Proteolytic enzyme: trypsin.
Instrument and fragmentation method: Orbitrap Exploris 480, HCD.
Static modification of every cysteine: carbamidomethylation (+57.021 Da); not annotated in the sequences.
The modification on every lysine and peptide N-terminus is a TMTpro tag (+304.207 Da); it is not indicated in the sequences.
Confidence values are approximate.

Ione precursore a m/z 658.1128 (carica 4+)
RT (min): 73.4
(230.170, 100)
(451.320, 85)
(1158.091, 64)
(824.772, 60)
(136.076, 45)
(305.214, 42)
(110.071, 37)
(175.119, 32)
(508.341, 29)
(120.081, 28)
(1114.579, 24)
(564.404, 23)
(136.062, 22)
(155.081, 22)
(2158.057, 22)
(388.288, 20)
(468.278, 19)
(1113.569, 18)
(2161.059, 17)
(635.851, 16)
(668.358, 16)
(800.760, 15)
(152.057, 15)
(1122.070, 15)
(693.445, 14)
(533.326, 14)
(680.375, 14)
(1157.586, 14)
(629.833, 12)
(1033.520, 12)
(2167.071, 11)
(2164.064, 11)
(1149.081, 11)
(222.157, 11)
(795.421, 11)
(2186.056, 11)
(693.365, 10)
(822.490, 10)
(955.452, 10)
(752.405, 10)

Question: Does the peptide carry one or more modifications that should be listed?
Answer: None.

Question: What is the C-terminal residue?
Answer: Lysine (K).

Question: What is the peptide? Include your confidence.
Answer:
* YSQKEDRYEEEIK | near certain

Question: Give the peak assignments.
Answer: y1 at 451.320 | y2 at 564.404 | y3 at 693.445 | y4 at 822.490 | y7^2 at 635.851 | y8^2 at 693.365 | b1 at 468.278 | b6^2 at 680.375 | b11^2 at 1033.520 | imm Y at 136.076 | tag ion at 305.214

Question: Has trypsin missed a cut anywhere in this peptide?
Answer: After K4 and R7; 2 in total.